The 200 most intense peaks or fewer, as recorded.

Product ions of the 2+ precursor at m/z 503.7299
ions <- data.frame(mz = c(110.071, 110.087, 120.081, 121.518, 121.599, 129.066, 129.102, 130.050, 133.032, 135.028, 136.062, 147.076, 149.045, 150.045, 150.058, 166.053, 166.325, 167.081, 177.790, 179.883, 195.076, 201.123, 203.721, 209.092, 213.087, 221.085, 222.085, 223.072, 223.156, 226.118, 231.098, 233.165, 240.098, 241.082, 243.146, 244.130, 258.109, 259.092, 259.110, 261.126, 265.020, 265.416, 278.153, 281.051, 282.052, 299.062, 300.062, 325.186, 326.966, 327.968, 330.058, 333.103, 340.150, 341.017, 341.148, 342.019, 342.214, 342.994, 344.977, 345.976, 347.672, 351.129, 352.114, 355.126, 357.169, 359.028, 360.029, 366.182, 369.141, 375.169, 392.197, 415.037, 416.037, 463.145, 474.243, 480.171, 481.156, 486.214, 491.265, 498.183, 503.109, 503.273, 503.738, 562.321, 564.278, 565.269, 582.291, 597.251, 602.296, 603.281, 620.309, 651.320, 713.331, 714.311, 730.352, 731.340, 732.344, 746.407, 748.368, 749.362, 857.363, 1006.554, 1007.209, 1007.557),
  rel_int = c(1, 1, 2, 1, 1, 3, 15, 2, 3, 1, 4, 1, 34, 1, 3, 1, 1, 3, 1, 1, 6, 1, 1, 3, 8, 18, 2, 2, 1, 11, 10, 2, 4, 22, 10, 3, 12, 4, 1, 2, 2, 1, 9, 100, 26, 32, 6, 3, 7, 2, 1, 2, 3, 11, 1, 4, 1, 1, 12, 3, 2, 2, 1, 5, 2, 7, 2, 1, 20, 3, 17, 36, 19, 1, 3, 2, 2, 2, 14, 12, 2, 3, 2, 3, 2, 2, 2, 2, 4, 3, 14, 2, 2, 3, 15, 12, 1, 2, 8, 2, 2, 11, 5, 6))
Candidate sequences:
- EEQEVNKM (secure, 99%)
Chemical formula: C40H67N11O17S; Calculated mass: 1005.4437 Da; Bonds covered: 6 of 7; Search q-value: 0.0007
Matched peaks:
150.058  y1
278.153  y2
392.197  y3
491.265  y4
620.309  y5
748.368  y6
259.092  b2
261.126  y2-NH3
375.169  y3-NH3
474.243  y4-NH3
602.296  y5-H2O
603.281  y5-NH3
730.352  y6-H2O
731.340  y6-NH3
241.082  b2-H2O
369.141  b3-H2O
498.183  b4-H2O
597.251  b5-H2O
231.098  a2
342.214  VNK internal
732.344  y6-NH3 M+1

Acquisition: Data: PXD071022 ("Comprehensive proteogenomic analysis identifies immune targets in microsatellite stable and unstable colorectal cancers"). Origin (species): Homo sapiens. Sample conditions: material: primary tumor tissue (large intestine); clinical group: colorectal adenocarcinoma; extract: HLA class I peptides (W6/32 immunoprecipitation). The peptides were analyzed without enzymatic digestion. Analysis was carried out on Orbitrap Ascend.